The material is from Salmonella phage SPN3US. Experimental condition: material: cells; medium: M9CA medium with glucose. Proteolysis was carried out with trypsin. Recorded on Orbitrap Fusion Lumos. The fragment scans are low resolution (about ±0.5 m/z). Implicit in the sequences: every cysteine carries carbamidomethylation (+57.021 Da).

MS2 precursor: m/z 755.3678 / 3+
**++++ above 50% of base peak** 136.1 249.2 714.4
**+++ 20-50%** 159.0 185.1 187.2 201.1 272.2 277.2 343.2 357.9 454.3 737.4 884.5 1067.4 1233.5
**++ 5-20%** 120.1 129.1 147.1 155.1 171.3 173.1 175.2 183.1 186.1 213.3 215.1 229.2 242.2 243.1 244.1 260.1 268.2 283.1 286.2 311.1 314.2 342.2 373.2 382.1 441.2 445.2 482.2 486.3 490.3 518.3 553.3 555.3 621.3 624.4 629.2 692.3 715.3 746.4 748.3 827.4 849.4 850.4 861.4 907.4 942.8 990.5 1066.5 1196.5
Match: SAATM(ox)DVQSAADDTGLPMLVVR
ID confidence: 0.90
Molecular formula: C93H158N26O35S2; Calculated mass: 2263.0824 Da; Matched intensity: 24%; Residues the ladder does not order: S1-A2, A3-V7, Q8-S9, A10-T14, P17-M18
What each peak is: {"y1": 175.2, "y3": 373.2, "y3++": 187.2, "y4": 486.3, "y6": 714.4, "y6++": 357.9, "y7": 827.4, "y8": 884.5, "b2": 159.0, "b7": 692.3, "b9": 907.4, "y6 iso1": 715.3}